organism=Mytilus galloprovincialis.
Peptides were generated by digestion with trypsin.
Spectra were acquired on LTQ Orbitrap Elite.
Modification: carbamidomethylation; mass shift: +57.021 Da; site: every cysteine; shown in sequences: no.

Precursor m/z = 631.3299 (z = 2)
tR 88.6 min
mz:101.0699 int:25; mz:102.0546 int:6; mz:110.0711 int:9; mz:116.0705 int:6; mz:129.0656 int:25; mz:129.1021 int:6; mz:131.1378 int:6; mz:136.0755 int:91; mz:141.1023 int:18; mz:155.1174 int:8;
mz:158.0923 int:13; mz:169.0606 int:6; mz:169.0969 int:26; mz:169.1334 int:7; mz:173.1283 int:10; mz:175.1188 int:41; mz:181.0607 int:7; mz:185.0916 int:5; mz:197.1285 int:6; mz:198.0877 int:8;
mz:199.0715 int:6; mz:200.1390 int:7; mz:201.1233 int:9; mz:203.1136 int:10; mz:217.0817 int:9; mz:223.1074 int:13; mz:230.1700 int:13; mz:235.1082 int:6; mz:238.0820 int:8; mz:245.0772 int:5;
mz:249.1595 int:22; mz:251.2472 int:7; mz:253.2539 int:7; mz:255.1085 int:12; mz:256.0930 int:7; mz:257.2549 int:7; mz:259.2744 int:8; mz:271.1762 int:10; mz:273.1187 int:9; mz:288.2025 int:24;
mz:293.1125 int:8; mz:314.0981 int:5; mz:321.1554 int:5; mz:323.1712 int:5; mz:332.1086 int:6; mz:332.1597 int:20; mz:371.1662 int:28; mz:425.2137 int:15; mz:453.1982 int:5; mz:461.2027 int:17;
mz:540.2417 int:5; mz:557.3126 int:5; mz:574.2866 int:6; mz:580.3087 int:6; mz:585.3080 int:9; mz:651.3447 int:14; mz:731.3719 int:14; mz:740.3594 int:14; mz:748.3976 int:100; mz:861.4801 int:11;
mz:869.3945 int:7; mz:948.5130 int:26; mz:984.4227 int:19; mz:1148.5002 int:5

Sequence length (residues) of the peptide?
Its length is 12 residues.

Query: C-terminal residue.
R, that is, arginine.

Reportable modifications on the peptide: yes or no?
No, none.

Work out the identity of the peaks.
- 175.1188: y1
- 288.2025: y2
- 580.3087: y4
- 651.3447: y5
- 748.3976: y6
- 861.4801: y7
- 948.5130: y8
- 129.0656: b2
- 271.1762: y2-17
- 731.3719: y6-17
- 101.0699: a2
- 158.0923: a3
- 141.1023: int PA-28
- 169.0969: int PA
- 173.1283: int SL-28
- 201.1233: int SL
- 235.1082: int AY
- 255.1085: int GQS-18
- 273.1187: int GQS
- 293.1125: int YE
- 332.1597: int PAY
- 461.2027: int PAYE
- 574.2866: int PAYEL
- 102.0546: Imm-E
- 136.0755: Imm-Y

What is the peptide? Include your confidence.
- GAGQSLPAYELR, probability 0.99